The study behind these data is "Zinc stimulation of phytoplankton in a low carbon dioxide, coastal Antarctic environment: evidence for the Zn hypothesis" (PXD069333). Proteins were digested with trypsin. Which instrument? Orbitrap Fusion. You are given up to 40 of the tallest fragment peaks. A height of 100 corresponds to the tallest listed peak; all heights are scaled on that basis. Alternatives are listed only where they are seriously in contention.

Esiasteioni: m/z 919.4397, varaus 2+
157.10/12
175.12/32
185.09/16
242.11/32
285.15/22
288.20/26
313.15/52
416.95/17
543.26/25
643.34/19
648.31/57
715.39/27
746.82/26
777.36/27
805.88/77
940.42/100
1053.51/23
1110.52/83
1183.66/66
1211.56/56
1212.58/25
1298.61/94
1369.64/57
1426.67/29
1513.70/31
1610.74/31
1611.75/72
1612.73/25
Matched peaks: y1 +R (175.12) | y2 +L (288.20) | y5 +AC[Carbamidomethyl]E (648.31) | y6 +E (777.36) | y7 +Y (940.42) | y8 +I (1053.51) | y9 +G (1110.52) | y10 +T (1211.56) | y11 +S (1298.61) | y12 +A (1369.64) | y13 +G (1426.67) | y14 +S (1513.70) | y15 +P (1610.74) | y15²⁺ (805.88) | internal PS-CO (157.10) | internal PS (185.09) | internal PSG (242.11) | internal PSGA (313.15)
Sequences that fit:
  GAVPSGASTGIYEAC[Carbamidomethyl]ELR | 99%
Modified residues: carbamidomethylation on C15
Molecular formula: C77H124N22O28S
Calculated monoisotopic mass: 1836.8676 Da
Bonds covered: 13 of 17
Residues whose order the peaks leave open: G1-V3, A14-E16